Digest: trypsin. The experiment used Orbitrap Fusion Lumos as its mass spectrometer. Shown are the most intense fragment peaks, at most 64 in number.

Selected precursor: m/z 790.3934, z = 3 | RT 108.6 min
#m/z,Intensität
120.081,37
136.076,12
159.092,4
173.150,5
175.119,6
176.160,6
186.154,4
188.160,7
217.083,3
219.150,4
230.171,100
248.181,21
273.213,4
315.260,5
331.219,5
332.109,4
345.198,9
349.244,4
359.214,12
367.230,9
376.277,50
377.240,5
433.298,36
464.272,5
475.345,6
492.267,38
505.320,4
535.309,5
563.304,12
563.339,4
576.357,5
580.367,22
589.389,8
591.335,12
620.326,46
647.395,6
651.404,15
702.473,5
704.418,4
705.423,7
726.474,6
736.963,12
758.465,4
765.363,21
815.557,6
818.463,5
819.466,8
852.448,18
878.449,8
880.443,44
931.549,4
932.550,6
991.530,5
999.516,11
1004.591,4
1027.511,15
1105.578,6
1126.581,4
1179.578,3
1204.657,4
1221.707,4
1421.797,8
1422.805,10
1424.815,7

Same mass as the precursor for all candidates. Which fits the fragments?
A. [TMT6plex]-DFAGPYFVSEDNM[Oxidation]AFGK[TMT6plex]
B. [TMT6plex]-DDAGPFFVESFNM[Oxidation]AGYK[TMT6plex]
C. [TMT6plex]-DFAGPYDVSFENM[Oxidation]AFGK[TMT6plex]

The answer is A. Ion matches (b and y): 11 for A, 2 for B and 9 for C.

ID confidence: 99%
Assigned peaks:
ion	m/z
y1	376.277
y2	433.298
y3	580.367
y4	651.404
b1	345.198
b2	492.267
b3	563.304
b4	620.326
b6	880.443
b7	1027.511
b8	1126.581
y3-17	563.339
a2	464.272
a3	535.309
a6	852.448
a7	999.516
int(SE)	217.083
int(SED)	332.109
immonium F	120.081
immonium Y	136.076
whole tag	230.171